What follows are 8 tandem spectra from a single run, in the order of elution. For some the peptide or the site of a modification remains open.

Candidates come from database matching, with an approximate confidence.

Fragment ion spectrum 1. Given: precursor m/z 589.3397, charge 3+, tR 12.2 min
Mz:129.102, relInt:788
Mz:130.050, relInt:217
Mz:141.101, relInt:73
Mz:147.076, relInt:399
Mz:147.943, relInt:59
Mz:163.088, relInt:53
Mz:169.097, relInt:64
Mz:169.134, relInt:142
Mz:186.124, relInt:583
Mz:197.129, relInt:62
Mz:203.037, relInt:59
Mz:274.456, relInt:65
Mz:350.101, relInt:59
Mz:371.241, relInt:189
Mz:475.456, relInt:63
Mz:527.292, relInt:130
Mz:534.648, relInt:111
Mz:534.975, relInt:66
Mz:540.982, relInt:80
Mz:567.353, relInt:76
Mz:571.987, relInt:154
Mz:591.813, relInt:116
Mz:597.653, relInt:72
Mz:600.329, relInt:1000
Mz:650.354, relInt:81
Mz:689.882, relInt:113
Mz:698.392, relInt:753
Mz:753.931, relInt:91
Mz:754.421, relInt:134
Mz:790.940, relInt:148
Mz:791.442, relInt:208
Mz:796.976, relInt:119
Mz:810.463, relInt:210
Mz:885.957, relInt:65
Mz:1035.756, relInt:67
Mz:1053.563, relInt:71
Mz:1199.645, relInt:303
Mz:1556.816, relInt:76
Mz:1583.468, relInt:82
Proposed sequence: GKGKPVPTQGSRKGGALQ (0.90)
Molecular formula: C75H132N26O23
Share of listed intensity explained: 65%
Backbone bonds with an ion: 5 of 17
Protein match: 2',3'-cyclic-nucleotide 3'-phosphodiesterase (CNP, P09543)
Precursor neutral mass: 1764.997 Da
Specificity: one end was not made by the enzyme
Ions assigned:
Mz:129.102, relInt:788, assignment:?
Mz:130.050, relInt:217, assignment:y1-NH3
Mz:141.101, relInt:73, assignment:?
Mz:147.076, relInt:399, assignment:y1
Mz:147.943, relInt:59, assignment:?
Mz:163.088, relInt:53, assignment:?
Mz:169.097, relInt:64, assignment:b2-NH3
Mz:169.134, relInt:142, assignment:PV-CO internal
Mz:186.124, relInt:583, assignment:b2
Mz:197.129, relInt:62, assignment:PV internal
Mz:203.037, relInt:59, assignment:?
Mz:274.456, relInt:65, assignment:?
Mz:350.101, relInt:59, assignment:?
Mz:371.241, relInt:189, assignment:b4
Mz:475.456, relInt:63, assignment:?
Mz:527.292, relInt:130, assignment:?
Mz:534.648, relInt:111, assignment:?
Mz:534.975, relInt:66, assignment:?
Mz:540.982, relInt:80, assignment:?
Mz:567.353, relInt:76, assignment:b6
Mz:571.987, relInt:154, assignment:?
Mz:591.813, relInt:116, assignment:y12-NH3 2+
Mz:597.653, relInt:72, assignment:?
Mz:600.329, relInt:1000, assignment:y12 2+
Mz:650.354, relInt:81, assignment:?
Mz:689.882, relInt:113, assignment:y14-NH3 2+
Mz:698.392, relInt:753, assignment:y14 2+
Mz:753.931, relInt:91, assignment:b16 2+
Mz:754.421, relInt:134, assignment:?
Mz:790.940, relInt:148, assignment:y16 2+
Mz:791.442, relInt:208, assignment:y16 2+ iso1
Mz:796.976, relInt:119, assignment:?
Mz:810.463, relInt:210, assignment:b17 2+
Mz:885.957, relInt:65, assignment:?
Mz:1035.756, relInt:67, assignment:?
Mz:1053.563, relInt:71, assignment:?
Mz:1199.645, relInt:303, assignment:y12
Mz:1556.816, relInt:76, assignment:?
Mz:1583.468, relInt:82, assignment:?

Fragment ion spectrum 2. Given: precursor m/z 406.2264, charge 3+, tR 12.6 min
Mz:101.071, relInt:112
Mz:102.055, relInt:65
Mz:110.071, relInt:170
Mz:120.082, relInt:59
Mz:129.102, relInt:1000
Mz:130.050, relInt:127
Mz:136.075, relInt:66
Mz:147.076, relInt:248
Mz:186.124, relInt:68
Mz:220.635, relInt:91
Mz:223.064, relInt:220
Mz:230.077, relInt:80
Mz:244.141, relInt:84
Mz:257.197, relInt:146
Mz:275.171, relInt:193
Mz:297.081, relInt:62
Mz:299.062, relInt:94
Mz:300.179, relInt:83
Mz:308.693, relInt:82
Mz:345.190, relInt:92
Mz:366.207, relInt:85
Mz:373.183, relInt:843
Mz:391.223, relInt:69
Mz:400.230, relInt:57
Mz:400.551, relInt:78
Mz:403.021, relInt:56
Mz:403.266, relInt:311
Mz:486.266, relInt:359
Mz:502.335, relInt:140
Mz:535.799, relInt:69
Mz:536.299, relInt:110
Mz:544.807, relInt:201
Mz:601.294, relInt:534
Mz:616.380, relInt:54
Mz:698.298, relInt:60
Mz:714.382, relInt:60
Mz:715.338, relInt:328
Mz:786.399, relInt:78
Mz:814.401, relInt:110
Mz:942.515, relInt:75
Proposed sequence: RSEIDNVKKQ (0.99)
Molecular formula: C50H89N17O18
Share of listed intensity explained: 63%
Backbone bonds with an ion: 8 of 9
Protein match: Keratin, type II cytoskeletal 1 (KRT1, P04264)
Precursor neutral mass: 1215.657 Da
Specificity: one end was not made by the enzyme
Ions assigned:
Mz:101.071, relInt:112, assignment:immonium Q
Mz:102.055, relInt:65, assignment:immonium E
Mz:110.071, relInt:170, assignment:?
Mz:120.082, relInt:59, assignment:?
Mz:129.102, relInt:1000, assignment:?
Mz:130.050, relInt:127, assignment:y1-NH3
Mz:136.075, relInt:66, assignment:?
Mz:147.076, relInt:248, assignment:y1
Mz:186.124, relInt:68, assignment:?
Mz:220.635, relInt:91, assignment:?
Mz:223.064, relInt:220, assignment:?
Mz:230.077, relInt:80, assignment:DN internal
Mz:244.141, relInt:84, assignment:b2
Mz:257.197, relInt:146, assignment:KK internal
Mz:275.171, relInt:193, assignment:y2
Mz:297.081, relInt:62, assignment:?
Mz:299.062, relInt:94, assignment:?
Mz:300.179, relInt:83, assignment:y5-NH3 2+
Mz:308.693, relInt:82, assignment:y5 2+
Mz:345.190, relInt:92, assignment:a3
Mz:366.207, relInt:85, assignment:y6 2+
Mz:373.183, relInt:843, assignment:b3
Mz:391.223, relInt:69, assignment:?
Mz:400.230, relInt:57, assignment:?
Mz:400.551, relInt:78, assignment:precursor-NH3 3+
Mz:403.021, relInt:56, assignment:?
Mz:403.266, relInt:311, assignment:y3
Mz:486.266, relInt:359, assignment:b4
Mz:502.335, relInt:140, assignment:y4
Mz:535.799, relInt:69, assignment:b9 2+
Mz:536.299, relInt:110, assignment:?
Mz:544.807, relInt:201, assignment:?
Mz:601.294, relInt:534, assignment:b5
Mz:616.380, relInt:54, assignment:y5
Mz:698.298, relInt:60, assignment:?
Mz:714.382, relInt:60, assignment:y6-NH3
Mz:715.338, relInt:328, assignment:b6
Mz:786.399, relInt:78, assignment:?
Mz:814.401, relInt:110, assignment:b7
Mz:942.515, relInt:75, assignment:?

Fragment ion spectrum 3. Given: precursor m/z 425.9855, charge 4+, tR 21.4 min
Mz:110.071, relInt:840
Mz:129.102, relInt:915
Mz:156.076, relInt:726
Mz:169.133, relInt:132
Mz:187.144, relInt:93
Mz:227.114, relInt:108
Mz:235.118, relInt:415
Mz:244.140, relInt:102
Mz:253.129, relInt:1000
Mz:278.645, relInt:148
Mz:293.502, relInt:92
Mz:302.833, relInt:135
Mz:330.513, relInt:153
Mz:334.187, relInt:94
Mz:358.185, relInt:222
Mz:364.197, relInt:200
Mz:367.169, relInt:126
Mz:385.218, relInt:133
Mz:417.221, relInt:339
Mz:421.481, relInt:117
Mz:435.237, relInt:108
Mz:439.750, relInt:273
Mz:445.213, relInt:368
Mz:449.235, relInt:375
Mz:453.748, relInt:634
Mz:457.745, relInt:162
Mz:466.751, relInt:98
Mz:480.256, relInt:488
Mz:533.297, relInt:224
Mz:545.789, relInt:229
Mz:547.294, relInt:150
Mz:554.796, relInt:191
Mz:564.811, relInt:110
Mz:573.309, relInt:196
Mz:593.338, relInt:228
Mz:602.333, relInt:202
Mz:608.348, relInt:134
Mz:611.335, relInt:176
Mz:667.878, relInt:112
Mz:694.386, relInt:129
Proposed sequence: SRNSKPVHTTILNPH (0.99)
Molecular formula: C73H121N25O22
Share of listed intensity explained: 74%
Backbone bonds with an ion: 12 of 14
Protein match: Calcium/calmodulin-dependent protein kinase type II subunit alpha (CAMK2A, Q9UQM7)
Precursor neutral mass: 1699.913 Da
Specificity: one end was not made by the enzyme
Ions assigned:
Mz:110.071, relInt:840, assignment:immonium H
Mz:129.102, relInt:915, assignment:?
Mz:156.076, relInt:726, assignment:y1
Mz:169.133, relInt:132, assignment:?
Mz:187.144, relInt:93, assignment:?
Mz:227.114, relInt:108, assignment:b2-NH3
Mz:235.118, relInt:415, assignment:y2-H2O
Mz:244.140, relInt:102, assignment:b2
Mz:253.129, relInt:1000, assignment:y2
Mz:278.645, relInt:148, assignment:b5-NH3 2+
Mz:293.502, relInt:92, assignment:?
Mz:302.833, relInt:135, assignment:b8 3+
Mz:330.513, relInt:153, assignment:?
Mz:334.187, relInt:94, assignment:PVH internal
Mz:358.185, relInt:222, assignment:b3
Mz:364.197, relInt:200, assignment:?
Mz:367.169, relInt:126, assignment:y3
Mz:385.218, relInt:133, assignment:b7 2+
Mz:417.221, relInt:339, assignment:a4
Mz:421.481, relInt:117, assignment:precursor-H2O 4+
Mz:435.237, relInt:108, assignment:PVHT internal
Mz:439.750, relInt:273, assignment:?
Mz:445.213, relInt:368, assignment:b4
Mz:449.235, relInt:375, assignment:?
Mz:453.748, relInt:634, assignment:b8 2+
Mz:457.745, relInt:162, assignment:y8-H2O 2+
Mz:466.751, relInt:98, assignment:y8 2+
Mz:480.256, relInt:488, assignment:y4
Mz:533.297, relInt:224, assignment:?
Mz:545.789, relInt:229, assignment:b10-H2O 2+
Mz:547.294, relInt:150, assignment:?
Mz:554.796, relInt:191, assignment:b10 2+
Mz:564.811, relInt:110, assignment:y10 2+
Mz:573.309, relInt:196, assignment:b5
Mz:593.338, relInt:228, assignment:y5
Mz:602.333, relInt:202, assignment:b11-H2O 2+
Mz:608.348, relInt:134, assignment:?
Mz:611.335, relInt:176, assignment:b11 2+
Mz:667.878, relInt:112, assignment:b12 2+
Mz:694.386, relInt:129, assignment:y6

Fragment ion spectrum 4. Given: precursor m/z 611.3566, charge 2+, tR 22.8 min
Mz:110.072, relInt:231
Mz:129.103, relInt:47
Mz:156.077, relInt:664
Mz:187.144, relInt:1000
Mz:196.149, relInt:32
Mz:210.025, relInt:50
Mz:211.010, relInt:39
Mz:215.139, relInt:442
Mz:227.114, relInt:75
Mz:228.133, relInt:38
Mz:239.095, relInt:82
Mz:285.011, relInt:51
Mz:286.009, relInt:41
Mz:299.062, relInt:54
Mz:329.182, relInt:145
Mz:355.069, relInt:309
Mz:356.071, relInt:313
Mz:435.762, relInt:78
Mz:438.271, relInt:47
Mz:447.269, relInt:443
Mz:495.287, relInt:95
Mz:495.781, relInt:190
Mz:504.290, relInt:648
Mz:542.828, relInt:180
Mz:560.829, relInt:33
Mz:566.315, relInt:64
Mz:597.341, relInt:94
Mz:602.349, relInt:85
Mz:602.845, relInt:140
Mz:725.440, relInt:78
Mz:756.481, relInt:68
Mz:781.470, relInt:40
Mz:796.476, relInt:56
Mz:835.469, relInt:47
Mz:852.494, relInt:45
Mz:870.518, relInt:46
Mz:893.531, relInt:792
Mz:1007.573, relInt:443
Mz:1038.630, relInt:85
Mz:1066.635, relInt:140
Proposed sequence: TINPAKRITAH (0.99)
Molecular formula: C53H92N18O15
Share of listed intensity explained: 78%
Backbone bonds with an ion: 9 of 10
Protein match: Calcium/calmodulin-dependent protein kinase type II subunit beta (CAMK2B, Q13554)
Precursor neutral mass: 1220.699 Da
Specificity: one end was not made by the enzyme
Ions assigned:
Mz:110.072, relInt:231, assignment:immonium H
Mz:129.103, relInt:47, assignment:?
Mz:156.077, relInt:664, assignment:y1
Mz:187.144, relInt:1000, assignment:a2
Mz:196.149, relInt:32, assignment:?
Mz:210.025, relInt:50, assignment:?
Mz:211.010, relInt:39, assignment:?
Mz:215.139, relInt:442, assignment:b2
Mz:227.114, relInt:75, assignment:y2
Mz:228.133, relInt:38, assignment:IN internal
Mz:239.095, relInt:82, assignment:?
Mz:285.011, relInt:51, assignment:?
Mz:286.009, relInt:41, assignment:?
Mz:299.062, relInt:54, assignment:?
Mz:329.182, relInt:145, assignment:b3
Mz:355.069, relInt:309, assignment:?
Mz:356.071, relInt:313, assignment:?
Mz:435.762, relInt:78, assignment:?
Mz:438.271, relInt:47, assignment:?
Mz:447.269, relInt:443, assignment:y8 2+
Mz:495.287, relInt:95, assignment:y9-H2O 2+
Mz:495.781, relInt:190, assignment:y9-NH3 2+
Mz:504.290, relInt:648, assignment:y9 2+
Mz:542.828, relInt:180, assignment:?
Mz:560.829, relInt:33, assignment:y10 2+
Mz:566.315, relInt:64, assignment:?
Mz:597.341, relInt:94, assignment:y5
Mz:602.349, relInt:85, assignment:precursor-H2O 2+
Mz:602.845, relInt:140, assignment:precursor-NH3 2+
Mz:725.440, relInt:78, assignment:y6
Mz:756.481, relInt:68, assignment:?
Mz:781.470, relInt:40, assignment:b7
Mz:796.476, relInt:56, assignment:y7
Mz:835.469, relInt:47, assignment:?
Mz:852.494, relInt:45, assignment:?
Mz:870.518, relInt:46, assignment:?
Mz:893.531, relInt:792, assignment:y8
Mz:1007.573, relInt:443, assignment:y9
Mz:1038.630, relInt:85, assignment:?
Mz:1066.635, relInt:140, assignment:b10

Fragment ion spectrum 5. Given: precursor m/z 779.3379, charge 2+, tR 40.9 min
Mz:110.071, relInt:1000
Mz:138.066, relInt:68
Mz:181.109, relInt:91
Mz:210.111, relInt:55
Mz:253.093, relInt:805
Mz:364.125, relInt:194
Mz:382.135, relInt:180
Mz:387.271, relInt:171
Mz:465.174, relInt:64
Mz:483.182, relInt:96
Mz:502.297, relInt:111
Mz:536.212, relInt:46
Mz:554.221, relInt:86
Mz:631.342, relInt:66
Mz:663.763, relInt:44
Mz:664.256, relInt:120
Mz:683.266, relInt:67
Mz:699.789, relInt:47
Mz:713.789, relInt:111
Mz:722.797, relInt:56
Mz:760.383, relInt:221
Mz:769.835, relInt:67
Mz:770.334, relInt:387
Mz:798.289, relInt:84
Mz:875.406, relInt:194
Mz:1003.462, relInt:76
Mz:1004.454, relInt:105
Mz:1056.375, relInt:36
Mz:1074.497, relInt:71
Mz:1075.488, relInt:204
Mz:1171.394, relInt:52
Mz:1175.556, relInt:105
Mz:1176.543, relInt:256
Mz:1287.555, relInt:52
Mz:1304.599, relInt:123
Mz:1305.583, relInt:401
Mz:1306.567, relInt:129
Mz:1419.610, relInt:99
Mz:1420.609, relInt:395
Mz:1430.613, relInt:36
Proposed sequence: HDETAQ(deam)DEEDRVL (0.99)
Molecular formula: C62H96N18O29
Share of listed intensity explained: 83%
Backbone bonds with an ion: 12 of 12
Protein match: Pleckstrin homology domain-containing family B member 1 (PLEKHB1, Q9UF11)
Precursor neutral mass: 1556.661 Da
Ions assigned:
Mz:110.071, relInt:1000, assignment:immonium H
Mz:138.066, relInt:68, assignment:?
Mz:181.109, relInt:91, assignment:?
Mz:210.111, relInt:55, assignment:?
Mz:253.093, relInt:805, assignment:b2
Mz:364.125, relInt:194, assignment:b3-H2O
Mz:382.135, relInt:180, assignment:b3
Mz:387.271, relInt:171, assignment:y3
Mz:465.174, relInt:64, assignment:b4-H2O
Mz:483.182, relInt:96, assignment:b4
Mz:502.297, relInt:111, assignment:y4
Mz:536.212, relInt:46, assignment:b5-H2O
Mz:554.221, relInt:86, assignment:b5
Mz:631.342, relInt:66, assignment:y5
Mz:663.763, relInt:44, assignment:?
Mz:664.256, relInt:120, assignment:b11 2+
Mz:683.266, relInt:67, assignment:b6
Mz:699.789, relInt:47, assignment:?
Mz:713.789, relInt:111, assignment:b12 2+
Mz:722.797, relInt:56, assignment:?
Mz:760.383, relInt:221, assignment:y6
Mz:769.835, relInt:67, assignment:?
Mz:770.334, relInt:387, assignment:precursor-H2O 2+
Mz:798.289, relInt:84, assignment:b7
Mz:875.406, relInt:194, assignment:y7
Mz:1003.462, relInt:76, assignment:?
Mz:1004.454, relInt:105, assignment:y8
Mz:1056.375, relInt:36, assignment:b9
Mz:1074.497, relInt:71, assignment:?
Mz:1075.488, relInt:204, assignment:y9
Mz:1171.394, relInt:52, assignment:b10
Mz:1175.556, relInt:105, assignment:?
Mz:1176.543, relInt:256, assignment:y10
Mz:1287.555, relInt:52, assignment:?
Mz:1304.599, relInt:123, assignment:?
Mz:1305.583, relInt:401, assignment:y11
Mz:1306.567, relInt:129, assignment:?
Mz:1419.610, relInt:99, assignment:?
Mz:1420.609, relInt:395, assignment:y12
Mz:1430.613, relInt:36, assignment:?

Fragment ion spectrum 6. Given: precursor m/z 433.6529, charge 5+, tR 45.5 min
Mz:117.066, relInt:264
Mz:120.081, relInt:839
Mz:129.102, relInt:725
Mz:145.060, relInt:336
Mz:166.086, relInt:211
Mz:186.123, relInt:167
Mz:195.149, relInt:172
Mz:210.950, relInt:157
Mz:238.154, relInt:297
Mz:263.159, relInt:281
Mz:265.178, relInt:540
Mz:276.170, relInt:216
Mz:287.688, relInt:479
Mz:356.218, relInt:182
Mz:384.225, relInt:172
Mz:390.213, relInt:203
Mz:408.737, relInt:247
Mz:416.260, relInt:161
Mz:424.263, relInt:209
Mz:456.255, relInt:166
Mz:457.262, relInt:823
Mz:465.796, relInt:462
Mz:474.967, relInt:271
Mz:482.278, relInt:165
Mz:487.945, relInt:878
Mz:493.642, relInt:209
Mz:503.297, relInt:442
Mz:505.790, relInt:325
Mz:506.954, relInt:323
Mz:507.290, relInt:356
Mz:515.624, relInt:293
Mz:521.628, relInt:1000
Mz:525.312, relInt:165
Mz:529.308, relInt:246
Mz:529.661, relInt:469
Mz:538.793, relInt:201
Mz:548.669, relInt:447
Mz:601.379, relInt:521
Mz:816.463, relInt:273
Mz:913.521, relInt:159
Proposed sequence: FKNIVTPRTPPPSQGKGR(me)GL (0.80) or other (0.20)
Precursor neutral mass: 2163.228 Da
Ions assigned:
Mz:117.066, relInt:264, assignment:?
Mz:120.081, relInt:839, assignment:immonium F
Mz:129.102, relInt:725, assignment:?
Mz:145.060, relInt:336, assignment:?
Mz:166.086, relInt:211, assignment:?
Mz:186.123, relInt:167, assignment:GK internal
Mz:195.149, relInt:172, assignment:?
Mz:210.950, relInt:157, assignment:?
Mz:238.154, relInt:297, assignment:?
Mz:263.159, relInt:281, assignment:?
Mz:265.178, relInt:540, assignment:?
Mz:276.170, relInt:216, assignment:b2
Mz:287.688, relInt:479, assignment:?
Mz:356.218, relInt:182, assignment:?
Mz:384.225, relInt:172, assignment:?
Mz:390.213, relInt:203, assignment:b3
Mz:408.737, relInt:247, assignment:y8 2+
Mz:416.260, relInt:161, assignment:y4
Mz:424.263, relInt:209, assignment:?
Mz:456.255, relInt:166, assignment:TPRT internal
Mz:457.262, relInt:823, assignment:y9 2+
Mz:465.796, relInt:462, assignment:?
Mz:474.967, relInt:271, assignment:?
Mz:482.278, relInt:165, assignment:?
Mz:487.945, relInt:878, assignment:y14 3+
Mz:493.642, relInt:209, assignment:?
Mz:503.297, relInt:442, assignment:b4
Mz:505.790, relInt:325, assignment:y10 2+
Mz:506.954, relInt:323, assignment:?
Mz:507.290, relInt:356, assignment:?
Mz:515.624, relInt:293, assignment:?
Mz:521.628, relInt:1000, assignment:y15 3+
Mz:525.312, relInt:165, assignment:?
Mz:529.308, relInt:246, assignment:b9 2+
Mz:529.661, relInt:469, assignment:?
Mz:538.793, relInt:201, assignment:?
Mz:548.669, relInt:447, assignment:?
Mz:601.379, relInt:521, assignment:y6
Mz:816.463, relInt:273, assignment:y8
Mz:913.521, relInt:159, assignment:y9

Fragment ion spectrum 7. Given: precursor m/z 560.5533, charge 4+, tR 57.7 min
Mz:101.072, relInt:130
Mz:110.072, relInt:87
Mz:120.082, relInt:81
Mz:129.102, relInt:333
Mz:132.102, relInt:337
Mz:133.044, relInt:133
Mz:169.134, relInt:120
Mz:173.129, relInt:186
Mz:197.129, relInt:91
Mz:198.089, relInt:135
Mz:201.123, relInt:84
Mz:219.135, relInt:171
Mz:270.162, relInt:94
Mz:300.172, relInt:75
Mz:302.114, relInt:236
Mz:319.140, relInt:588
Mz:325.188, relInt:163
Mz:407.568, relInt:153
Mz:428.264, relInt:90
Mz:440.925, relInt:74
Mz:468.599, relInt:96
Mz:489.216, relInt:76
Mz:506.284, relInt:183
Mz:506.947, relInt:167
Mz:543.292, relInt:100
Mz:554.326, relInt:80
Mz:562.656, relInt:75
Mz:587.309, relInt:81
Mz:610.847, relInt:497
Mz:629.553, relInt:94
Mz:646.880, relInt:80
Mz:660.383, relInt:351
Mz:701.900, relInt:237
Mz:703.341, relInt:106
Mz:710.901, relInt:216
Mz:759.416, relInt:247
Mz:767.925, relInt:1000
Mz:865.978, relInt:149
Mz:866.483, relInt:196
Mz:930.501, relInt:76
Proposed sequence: KSEKRHLQVNVTNPVQC(cam)SL picked at isotope +2 (0.90)
Molecular formula: C94H161N31O30S
Share of listed intensity explained: 61%
Backbone bonds with an ion: 7 of 18
Protein match: Unconventional myosin-Id (MYO1D, O94832)
Precursor neutral mass: 2238.184 Da (M+2 peak)
Ions assigned:
Mz:101.072, relInt:130, assignment:immonium Q
Mz:110.072, relInt:87, assignment:immonium H
Mz:120.082, relInt:81, assignment:?
Mz:129.102, relInt:333, assignment:?
Mz:132.102, relInt:337, assignment:y1
Mz:133.044, relInt:133, assignment:immonium C(cam)
Mz:169.134, relInt:120, assignment:PV-CO internal
Mz:173.129, relInt:186, assignment:?
Mz:197.129, relInt:91, assignment:PV internal
Mz:198.089, relInt:135, assignment:?
Mz:201.123, relInt:84, assignment:y2-H2O
Mz:219.135, relInt:171, assignment:y2
Mz:270.162, relInt:94, assignment:?
Mz:300.172, relInt:75, assignment:?
Mz:302.114, relInt:236, assignment:?
Mz:319.140, relInt:588, assignment:?
Mz:325.188, relInt:163, assignment:PVQ internal
Mz:407.568, relInt:153, assignment:b10 3+
Mz:428.264, relInt:90, assignment:?
Mz:440.925, relInt:74, assignment:?
Mz:468.599, relInt:96, assignment:?
Mz:489.216, relInt:76, assignment:y4-H2O
Mz:506.284, relInt:183, assignment:?
Mz:506.947, relInt:167, assignment:?
Mz:543.292, relInt:100, assignment:?
Mz:554.326, relInt:80, assignment:?
Mz:562.656, relInt:75, assignment:?
Mz:587.309, relInt:81, assignment:?
Mz:610.847, relInt:497, assignment:b10 2+
Mz:629.553, relInt:94, assignment:?
Mz:646.880, relInt:80, assignment:?
Mz:660.383, relInt:351, assignment:b11 2+
Mz:701.900, relInt:237, assignment:b12-H2O 2+
Mz:703.341, relInt:106, assignment:y6
Mz:710.901, relInt:216, assignment:b12 2+
Mz:759.416, relInt:247, assignment:b13-NH3 2+
Mz:767.925, relInt:1000, assignment:b13 2+
Mz:865.978, relInt:149, assignment:b15 2+
Mz:866.483, relInt:196, assignment:b15 2+ iso1
Mz:930.501, relInt:76, assignment:?

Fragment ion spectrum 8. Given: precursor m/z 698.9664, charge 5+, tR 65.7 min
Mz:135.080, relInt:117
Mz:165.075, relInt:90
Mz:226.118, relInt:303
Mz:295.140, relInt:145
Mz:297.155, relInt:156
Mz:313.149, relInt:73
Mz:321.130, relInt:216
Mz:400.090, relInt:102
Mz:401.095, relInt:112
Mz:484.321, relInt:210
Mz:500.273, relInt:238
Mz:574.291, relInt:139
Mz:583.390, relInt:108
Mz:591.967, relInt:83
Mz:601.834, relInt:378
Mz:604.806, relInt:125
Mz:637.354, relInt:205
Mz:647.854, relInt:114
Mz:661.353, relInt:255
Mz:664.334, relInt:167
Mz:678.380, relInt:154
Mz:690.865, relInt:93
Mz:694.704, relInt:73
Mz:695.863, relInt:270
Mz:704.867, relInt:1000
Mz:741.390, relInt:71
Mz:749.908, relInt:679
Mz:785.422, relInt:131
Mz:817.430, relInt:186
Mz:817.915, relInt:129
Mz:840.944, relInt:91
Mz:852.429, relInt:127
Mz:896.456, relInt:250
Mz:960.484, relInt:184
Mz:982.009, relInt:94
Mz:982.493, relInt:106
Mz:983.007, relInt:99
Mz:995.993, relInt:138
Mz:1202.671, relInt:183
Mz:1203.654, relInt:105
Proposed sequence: GRRVASGPSPGEGISPQSAQAPQAPGDNHVVPVLR picked at isotope +2 (0.90)
Molecular formula: C148H242N50O48
Share of listed intensity explained: 78%
Backbone bonds with an ion: 12 of 34
Protein match: Major vault protein (MVP, Q14764)
Precursor neutral mass: 3489.796 Da (M+2 peak)
Ions assigned:
Mz:135.080, relInt:117, assignment:?
Mz:165.075, relInt:90, assignment:?
Mz:226.118, relInt:303, assignment:PQ internal
Mz:295.140, relInt:145, assignment:SPQ-H2O internal
Mz:297.155, relInt:156, assignment:QAP internal
Mz:313.149, relInt:73, assignment:SPQ internal
Mz:321.130, relInt:216, assignment:?
Mz:400.090, relInt:102, assignment:?
Mz:401.095, relInt:112, assignment:?
Mz:484.321, relInt:210, assignment:y4
Mz:500.273, relInt:238, assignment:y14 3+
Mz:574.291, relInt:139, assignment:b18 3+
Mz:583.390, relInt:108, assignment:y5
Mz:591.967, relInt:83, assignment:?
Mz:601.834, relInt:378, assignment:y11 2+
Mz:604.806, relInt:125, assignment:b13 2+
Mz:637.354, relInt:205, assignment:y12 2+
Mz:647.854, relInt:114, assignment:?
Mz:661.353, relInt:255, assignment:b14 2+
Mz:664.334, relInt:167, assignment:b21 3+
Mz:678.380, relInt:154, assignment:?
Mz:690.865, relInt:93, assignment:?
Mz:694.704, relInt:73, assignment:?
Mz:695.863, relInt:270, assignment:b15-H2O 2+
Mz:704.867, relInt:1000, assignment:b15 2+
Mz:741.390, relInt:71, assignment:y14-NH3 2+
Mz:749.908, relInt:679, assignment:y14 2+
Mz:785.422, relInt:131, assignment:y15 2+
Mz:817.430, relInt:186, assignment:b17 2+
Mz:817.915, relInt:129, assignment:?
Mz:840.944, relInt:91, assignment:y16-NH3 2+
Mz:852.429, relInt:127, assignment:b18-NH3 2+
Mz:896.456, relInt:250, assignment:b19 2+
Mz:960.484, relInt:184, assignment:b20 2+
Mz:982.009, relInt:94, assignment:?
Mz:982.493, relInt:106, assignment:?
Mz:983.007, relInt:99, assignment:?
Mz:995.993, relInt:138, assignment:b21 2+
Mz:1202.671, relInt:183, assignment:y11
Mz:1203.654, relInt:105, assignment:?

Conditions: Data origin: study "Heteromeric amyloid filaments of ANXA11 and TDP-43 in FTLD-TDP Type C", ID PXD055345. The biological source of the sample is Homo sapiens. Sarkosyl-insoluble filaments, HFIP disassembly, urea, reduction/alkylation, chymotrypsin digestion, STAGE-tip fractionation (5-60% MeCN), nanoLC C18, Q Exactive Plus, DDA top15. Sample details: material: prefrontal cortex, sarkosyl-insoluble filament extract; clinical group: FTLD-TDP type C; extract: sarkosyl-insoluble, chymotrypsin digest; fraction: 5. Proteolysis: chymotrypsin. These are HCD spectra acquired on Q Exactive Plus.